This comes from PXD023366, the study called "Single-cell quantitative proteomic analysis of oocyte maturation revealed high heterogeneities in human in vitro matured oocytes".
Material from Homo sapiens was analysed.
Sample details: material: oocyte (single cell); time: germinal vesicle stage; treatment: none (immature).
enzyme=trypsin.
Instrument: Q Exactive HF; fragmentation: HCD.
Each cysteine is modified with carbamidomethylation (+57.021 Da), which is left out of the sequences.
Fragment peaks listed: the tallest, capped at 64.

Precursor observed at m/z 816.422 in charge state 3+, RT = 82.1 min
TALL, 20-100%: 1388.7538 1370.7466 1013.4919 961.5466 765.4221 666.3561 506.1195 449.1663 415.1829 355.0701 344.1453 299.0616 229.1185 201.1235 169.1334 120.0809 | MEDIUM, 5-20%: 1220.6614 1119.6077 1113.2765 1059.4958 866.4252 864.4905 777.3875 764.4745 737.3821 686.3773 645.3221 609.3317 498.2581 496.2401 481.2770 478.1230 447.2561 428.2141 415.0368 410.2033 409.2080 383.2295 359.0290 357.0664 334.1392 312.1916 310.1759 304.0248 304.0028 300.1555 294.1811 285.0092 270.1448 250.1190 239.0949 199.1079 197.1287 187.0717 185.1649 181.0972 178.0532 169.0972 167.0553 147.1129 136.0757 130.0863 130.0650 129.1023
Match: DIDAFDPTLAPATGTPVVGGLTYR [probable]
Molecular formula: C110H171N27O36
Intensity explained: 59%
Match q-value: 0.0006
From protein: Arginase-2, mitochondrial (ARG2, P78540)
Protein's organism: Homo sapiens
Neutral mass: 2446.244 Da
Order not shown by the fragments: D1-I2, F5-A10, P11-A12, G14-T15, G20-R24
What each peak is: 120.0809 -> imm F, 136.0757 -> imm Y, 169.0972 -> int. AP, 169.1334 -> int. PV-CO, 181.0972 -> int. PT-H2O, 187.0717 -> int. DA, 197.1287 -> int. PV, 199.1079 -> int. PT, 201.1235 -> a2, 229.1185 -> b2, 270.1448 -> int. PAT, 294.1811 -> int. PTL-H2O, 300.1555 -> int. IDA, 312.1916 -> int. PTL, 334.1392 -> int. DAF, 344.1453 -> b3, 383.2295 -> int. PTLA, 415.1829 -> b4, 428.2141 -> int. PATGT, 449.1663 -> int. DAFD, 481.2770 -> y9(2+), 609.3317 -> y5, 666.3561 -> y6, 765.4221 -> y7, 864.4905 -> y8, 961.5466 -> y9, 1059.4958 -> b10, 1119.6077 -> y11, 1220.6614 -> y12, 1370.7466 -> y14-H2O, 1388.7538 -> y14